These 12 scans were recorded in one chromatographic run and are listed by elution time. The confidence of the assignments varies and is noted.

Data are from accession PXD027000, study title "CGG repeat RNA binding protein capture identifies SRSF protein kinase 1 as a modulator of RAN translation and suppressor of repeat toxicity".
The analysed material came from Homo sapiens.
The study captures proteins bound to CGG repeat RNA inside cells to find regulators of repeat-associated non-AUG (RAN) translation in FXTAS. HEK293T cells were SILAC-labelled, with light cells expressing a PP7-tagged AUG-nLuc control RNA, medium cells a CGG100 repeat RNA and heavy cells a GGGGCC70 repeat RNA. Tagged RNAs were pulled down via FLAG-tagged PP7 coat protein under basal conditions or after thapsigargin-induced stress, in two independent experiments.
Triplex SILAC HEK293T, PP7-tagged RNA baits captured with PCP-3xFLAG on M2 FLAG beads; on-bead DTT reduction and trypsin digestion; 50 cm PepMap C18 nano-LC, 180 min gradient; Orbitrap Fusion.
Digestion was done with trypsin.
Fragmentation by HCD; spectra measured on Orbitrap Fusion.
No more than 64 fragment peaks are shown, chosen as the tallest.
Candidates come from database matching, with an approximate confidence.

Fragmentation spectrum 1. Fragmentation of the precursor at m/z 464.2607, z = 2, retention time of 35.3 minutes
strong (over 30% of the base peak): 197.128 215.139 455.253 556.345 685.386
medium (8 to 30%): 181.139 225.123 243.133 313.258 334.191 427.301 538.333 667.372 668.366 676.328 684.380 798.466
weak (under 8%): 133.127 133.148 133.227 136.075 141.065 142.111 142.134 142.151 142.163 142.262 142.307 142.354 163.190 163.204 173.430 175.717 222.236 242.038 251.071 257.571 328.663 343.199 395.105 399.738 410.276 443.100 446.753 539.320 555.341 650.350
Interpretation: ELEENK[Label:2H(4)]R[Label:13C(6)] (prob. 0.99)
Chemical formula: C31[13C]6H60[2H]4N12O15; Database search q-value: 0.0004
Marked peaks:
* 685.39 = y5
* 215.14 = a2
* 556.35 = y4
* 455.25 = p-H2O^2
* 427.30 = y3
* 181.14 = y1
* 334.19 = y5-H2O^2
* 667.37 = y5-H2O
* 225.12 = b2-H2O
* 798.47 = y6
* 668.37 = y5-NH3
* 538.33 = y4-H2O
* 243.13 = b2
* 313.26 = y2
* 399.74 = y6^2
* 539.32 = y4-NH3
* 343.20 = y5^2
* 410.28 = y3-NH3

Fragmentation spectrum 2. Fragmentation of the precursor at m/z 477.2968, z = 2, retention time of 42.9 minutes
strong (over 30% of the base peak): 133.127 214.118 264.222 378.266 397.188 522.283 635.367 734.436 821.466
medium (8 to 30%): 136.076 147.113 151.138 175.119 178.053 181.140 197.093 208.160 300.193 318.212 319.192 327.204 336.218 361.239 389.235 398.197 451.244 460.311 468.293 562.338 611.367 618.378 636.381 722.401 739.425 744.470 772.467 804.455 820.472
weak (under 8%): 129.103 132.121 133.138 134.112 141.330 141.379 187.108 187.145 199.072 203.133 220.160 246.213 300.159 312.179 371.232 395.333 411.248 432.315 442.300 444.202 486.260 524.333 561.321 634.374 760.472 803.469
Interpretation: K[Label:2H(4)]SVLADQGK[Label:2H(4)] (prob. 0.99)
Chemical formula: C40H64[2H]8N12O14; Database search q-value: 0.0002
Marked peaks:
* 821.47 = y8
* 133.13 = y1-H2O
* 635.37 = y6
* 522.28 = y5
* 734.44 = y7
* 336.22 = y3
* 151.14 = y1
* 451.24 = y4
* 319.19 = y3-NH3
* 618.38 = b6
* 468.29 = p-H2O^2
* 208.16 = y2
* 300.19 = int. SVL
* 220.16 = b2
* 134.11 = y1-NH3
* 432.32 = b4
* 203.13 = b2-NH3
* 371.23 = int. SVLA
* 300.16 = int. LAD

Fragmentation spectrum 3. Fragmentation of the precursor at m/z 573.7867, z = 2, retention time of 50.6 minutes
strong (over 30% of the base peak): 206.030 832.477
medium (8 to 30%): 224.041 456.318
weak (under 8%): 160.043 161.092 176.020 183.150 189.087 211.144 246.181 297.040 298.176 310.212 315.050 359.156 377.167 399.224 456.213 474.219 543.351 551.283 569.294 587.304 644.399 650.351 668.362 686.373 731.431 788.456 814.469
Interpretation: no confident match

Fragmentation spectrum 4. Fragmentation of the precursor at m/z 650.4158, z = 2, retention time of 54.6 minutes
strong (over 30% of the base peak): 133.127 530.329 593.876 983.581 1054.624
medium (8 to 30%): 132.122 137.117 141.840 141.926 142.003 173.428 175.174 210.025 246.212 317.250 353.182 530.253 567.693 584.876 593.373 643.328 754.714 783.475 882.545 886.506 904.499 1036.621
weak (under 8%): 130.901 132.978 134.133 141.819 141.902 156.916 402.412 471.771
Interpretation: IK[Label:2H(4)]ATVEELK[Label:2H(4)]EK[Label:2H(4)] (prob. 0.99)
Chemical formula: C57H90[2H]12N14O19; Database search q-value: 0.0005
Marked peaks:
* 1054.62 = y9
* 133.13 = y1-H2O
* 593.88 = y10^2
* 983.58 = y8
* 246.21 = b2
* 882.55 = y7
* 783.48 = y6
* 1036.62 = y9-H2O
* 584.88 = y10-H2O^2
* 317.25 = b3

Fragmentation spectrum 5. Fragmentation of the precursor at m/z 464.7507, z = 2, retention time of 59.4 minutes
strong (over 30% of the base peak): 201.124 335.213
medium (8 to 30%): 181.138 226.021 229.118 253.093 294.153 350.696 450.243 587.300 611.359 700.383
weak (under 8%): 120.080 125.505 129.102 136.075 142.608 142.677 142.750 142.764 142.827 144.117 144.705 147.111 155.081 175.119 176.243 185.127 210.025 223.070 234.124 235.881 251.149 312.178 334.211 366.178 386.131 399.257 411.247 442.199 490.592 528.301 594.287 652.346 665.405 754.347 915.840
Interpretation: DIIHDPGR[Label:13C(6)] (prob. 0.99)
Chemical formula: C33[13C]6H63N13O13; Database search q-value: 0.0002
Marked peaks:
* 335.21 = y3
* 201.12 = a2
* 294.15 = y5^2
* 587.30 = y5
* 450.24 = y4
* 229.12 = b2
* 700.38 = y6
* 253.09 = int. HD
* 350.70 = y6^2
* 181.14 = y1
* 251.15 = int. IH
* 366.18 = int. IHD
* 594.29 = b5
* 155.08 = int. PG

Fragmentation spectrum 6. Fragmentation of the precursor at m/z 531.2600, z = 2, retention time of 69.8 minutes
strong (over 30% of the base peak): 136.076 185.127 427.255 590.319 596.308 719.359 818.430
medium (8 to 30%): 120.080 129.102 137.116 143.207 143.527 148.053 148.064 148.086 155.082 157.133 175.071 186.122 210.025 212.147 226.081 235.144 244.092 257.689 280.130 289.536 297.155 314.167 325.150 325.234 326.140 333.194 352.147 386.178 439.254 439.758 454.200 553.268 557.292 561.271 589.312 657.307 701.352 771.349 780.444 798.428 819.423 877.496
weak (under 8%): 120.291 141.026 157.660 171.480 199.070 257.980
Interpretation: ENVEYIER[Label:13C(6)15N(4)] (prob. 0.99)
Chemical formula: C39[13C]6H70N8[15N]4O17; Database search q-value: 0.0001
Marked peaks:
* 590.32 = y4
* 719.36 = y5
* 136.08 = Imm-Y
* 818.43 = y6
* 427.26 = y3
* 185.13 = y1
* 244.09 = b2
* 226.08 = b2-H2O
* 701.35 = y5-H2O
* 454.20 = b4-H2O
* 325.15 = b3-H2O
* 314.17 = y2
* 326.14 = b3-NH3

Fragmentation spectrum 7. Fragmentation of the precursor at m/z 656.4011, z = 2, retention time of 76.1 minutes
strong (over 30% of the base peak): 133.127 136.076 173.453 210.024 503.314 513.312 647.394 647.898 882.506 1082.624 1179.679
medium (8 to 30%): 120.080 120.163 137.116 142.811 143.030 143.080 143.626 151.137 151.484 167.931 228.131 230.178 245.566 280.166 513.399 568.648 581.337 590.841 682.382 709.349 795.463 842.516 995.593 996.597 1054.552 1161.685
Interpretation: K[Label:2H(4)]PSISITTESLK[Label:2H(4)] (prob. 0.99)
Chemical formula: C57H94[2H]8N14O20; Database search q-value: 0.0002
Marked peaks:
* 647.90 = p-NH3^2
* 1179.68 = y11
* 1082.62 = y10
* 882.51 = y8
* 647.39 = p-H2O^2
* 133.13 = y1-H2O
* 795.46 = y7
* 151.14 = y1
* 682.38 = y6
* 1161.69 = b11
* 581.34 = y5
* 995.59 = y9
* 230.18 = b2

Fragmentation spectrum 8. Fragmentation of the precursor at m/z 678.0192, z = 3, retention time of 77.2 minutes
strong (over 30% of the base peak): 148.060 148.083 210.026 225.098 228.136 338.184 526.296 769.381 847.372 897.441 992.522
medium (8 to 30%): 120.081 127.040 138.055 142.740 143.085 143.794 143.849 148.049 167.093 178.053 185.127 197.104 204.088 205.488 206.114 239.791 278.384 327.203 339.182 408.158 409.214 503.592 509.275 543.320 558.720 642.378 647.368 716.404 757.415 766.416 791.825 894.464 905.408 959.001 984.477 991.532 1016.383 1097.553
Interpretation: VQEQVHTLLSQDQAQAAR[Label:13C(6)15N(4)] (prob. 0.90)
Chemical formula: C78[13C]6H140N24[15N]4O30; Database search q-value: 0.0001
Marked peaks:
* 526.30 = y5
* 769.38 = y7
* 338.18 = int. VHT
* 228.14 = b2
* 897.44 = y8
* 984.48 = y9
* 327.20 = y3
* 1097.55 = y10
* 894.46 = y16-NH3^2
* 509.28 = y5-NH3
* 185.13 = y1

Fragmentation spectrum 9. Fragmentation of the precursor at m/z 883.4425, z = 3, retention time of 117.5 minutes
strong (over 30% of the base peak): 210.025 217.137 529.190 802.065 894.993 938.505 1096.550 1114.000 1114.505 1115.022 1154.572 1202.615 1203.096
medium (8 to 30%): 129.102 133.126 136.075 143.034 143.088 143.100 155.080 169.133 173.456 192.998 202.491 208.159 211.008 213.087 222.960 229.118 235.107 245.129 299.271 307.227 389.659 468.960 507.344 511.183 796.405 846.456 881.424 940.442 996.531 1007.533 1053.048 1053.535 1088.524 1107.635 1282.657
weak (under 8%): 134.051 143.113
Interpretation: IMPDSNDSPPAER[Label:13C(6)]EPGEVVDSLVGK[Label:2H(4)] (prob. 0.90)
Chemical formula: C105[13C]6H176[2H]4N30O42S; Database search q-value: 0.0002
Marked peaks:
* 894.99 = y17^2
* 802.07 = y23^3
* 217.14 = a2
* 938.51 = y18^2
* 1202.62 = y23^2
* 1115.02 = b21^2
* 529.19 = int. PDSND
* 1096.55 = y21^2
* 208.16 = y2
* 846.46 = y16^2
* 307.23 = y3
* 1053.05 = y20^2
* 133.13 = y1-H2O
* 245.13 = b2
* 507.34 = y5

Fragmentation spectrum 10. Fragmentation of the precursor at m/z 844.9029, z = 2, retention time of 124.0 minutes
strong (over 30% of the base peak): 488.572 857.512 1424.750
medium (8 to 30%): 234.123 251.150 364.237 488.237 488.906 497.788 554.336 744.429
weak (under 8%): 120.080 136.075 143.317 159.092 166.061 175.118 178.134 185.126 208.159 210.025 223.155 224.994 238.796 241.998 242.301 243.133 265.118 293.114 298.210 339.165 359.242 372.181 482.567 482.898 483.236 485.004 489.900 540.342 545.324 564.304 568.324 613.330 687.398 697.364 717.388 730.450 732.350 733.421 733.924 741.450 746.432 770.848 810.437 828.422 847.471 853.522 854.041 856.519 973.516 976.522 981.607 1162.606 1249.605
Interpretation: EYFSWEGAFQHVGK[Label:2H(4)] (prob. 0.60); alternatively none of these (prob. 0.40)
Marked peaks:
* 120.08 = Imm-F
* 976.52 = y9
* 265.12 = a2
* 847.47 = y8
* 136.08 = Imm-Y
* 1162.61 = y10
* 1249.61 = y11
* 293.11 = b2
* 159.09 = Imm-W
* 208.16 = y2

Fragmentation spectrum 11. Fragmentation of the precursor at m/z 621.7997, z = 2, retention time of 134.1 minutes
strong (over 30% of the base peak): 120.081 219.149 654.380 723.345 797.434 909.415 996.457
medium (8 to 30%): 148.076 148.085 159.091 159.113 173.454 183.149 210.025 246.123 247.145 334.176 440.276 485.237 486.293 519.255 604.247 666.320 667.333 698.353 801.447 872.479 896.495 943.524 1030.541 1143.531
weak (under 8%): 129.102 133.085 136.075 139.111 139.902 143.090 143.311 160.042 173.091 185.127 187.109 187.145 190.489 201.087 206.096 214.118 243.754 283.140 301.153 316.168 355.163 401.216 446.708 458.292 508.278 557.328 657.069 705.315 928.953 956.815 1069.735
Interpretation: VFSWGFGGYGR[Label:13C(6)15N(4)] (prob. 0.99)
Chemical formula: C54[13C]6H77N11[15N]4O14; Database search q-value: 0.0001
Marked peaks:
* 723.35 = y7
* 996.46 = y9
* 120.08 = Imm-F
* 219.15 = a2
* 666.32 = y6
* 519.26 = y5
* 247.15 = b2
* 159.09 = Imm-W
* 1143.53 = y10
* 334.18 = b3
* 136.08 = Imm-Y
* 185.13 = y1
* 316.17 = b3-H2O

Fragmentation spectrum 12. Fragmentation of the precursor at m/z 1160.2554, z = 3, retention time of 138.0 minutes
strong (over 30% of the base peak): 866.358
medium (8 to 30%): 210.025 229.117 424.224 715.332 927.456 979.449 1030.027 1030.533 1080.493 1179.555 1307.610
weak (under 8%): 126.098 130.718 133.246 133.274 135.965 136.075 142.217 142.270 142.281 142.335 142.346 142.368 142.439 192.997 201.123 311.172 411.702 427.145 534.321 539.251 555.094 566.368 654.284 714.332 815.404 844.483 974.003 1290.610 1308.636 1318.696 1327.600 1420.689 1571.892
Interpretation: K[Label:2H(4)]INSSPNVNTTASGVEDLNIIQVTIPDDDNER[Label:13C(6)] (prob. 0.90)
Chemical formula: C138[13C]6H234[2H]4N42O57; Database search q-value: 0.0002
Marked peaks:
* 866.36 = y7
* 1080.49 = y9
* 979.45 = y8
* 1179.56 = y10
* 1030.53 = b20^2+i
* 1307.61 = y11
* 229.12 = int. VE
* 424.22 = y3
* 1030.03 = b20^2
* 654.28 = y5
* 1420.69 = y12
* 311.17 = int. PNV
* 815.40 = y14-H2O^2
* 1318.70 = b13
* 844.48 = b8
* 1290.61 = y11-NH3
* 539.25 = y4
* 201.12 = int. VT
* 534.32 = b5